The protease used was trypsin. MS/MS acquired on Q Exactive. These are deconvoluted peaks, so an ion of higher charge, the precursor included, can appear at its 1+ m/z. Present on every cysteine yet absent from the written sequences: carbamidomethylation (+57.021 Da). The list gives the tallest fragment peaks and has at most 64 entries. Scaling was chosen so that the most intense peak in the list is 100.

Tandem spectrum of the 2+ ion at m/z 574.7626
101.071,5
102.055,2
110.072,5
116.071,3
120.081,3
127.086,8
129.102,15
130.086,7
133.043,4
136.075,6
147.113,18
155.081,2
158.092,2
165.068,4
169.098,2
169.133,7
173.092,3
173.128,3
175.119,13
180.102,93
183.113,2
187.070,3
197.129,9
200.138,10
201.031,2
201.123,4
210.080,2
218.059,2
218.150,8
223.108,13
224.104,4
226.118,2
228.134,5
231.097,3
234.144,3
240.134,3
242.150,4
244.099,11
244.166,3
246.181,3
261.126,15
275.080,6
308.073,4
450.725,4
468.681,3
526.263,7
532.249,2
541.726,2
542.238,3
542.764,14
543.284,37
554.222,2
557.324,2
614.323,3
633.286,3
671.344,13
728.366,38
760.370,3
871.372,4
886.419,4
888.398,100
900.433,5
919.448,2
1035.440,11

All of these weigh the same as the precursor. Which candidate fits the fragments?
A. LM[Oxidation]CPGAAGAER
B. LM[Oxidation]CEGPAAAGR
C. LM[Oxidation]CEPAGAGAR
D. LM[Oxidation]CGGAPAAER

D; LM[Oxidation]CGGAPAAER. Tally of matched b and y ions: 5 for A, 5 for B, 5 for C and 8 for D.

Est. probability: 99%
Peak identities: y1 175.119, y5 543.284, y6 614.323, y7 671.344, y8 728.366, y9 888.398, y10 1035.440, b2 261.126, y1-NH3 158.092, y5-NH3 526.263, y9-NH3 871.372, b2-CH4SO 197.129, b6-CH4SO 542.238, precursor-CH4SO 2+ 542.764, int(AP) 169.098, int(CG) 218.059, int(GAP) 226.118, int(APA) 240.134, int(CGG) 275.080, int(M[Oxidation]C) 308.073, imm. E 102.055, imm. C(cam) 133.043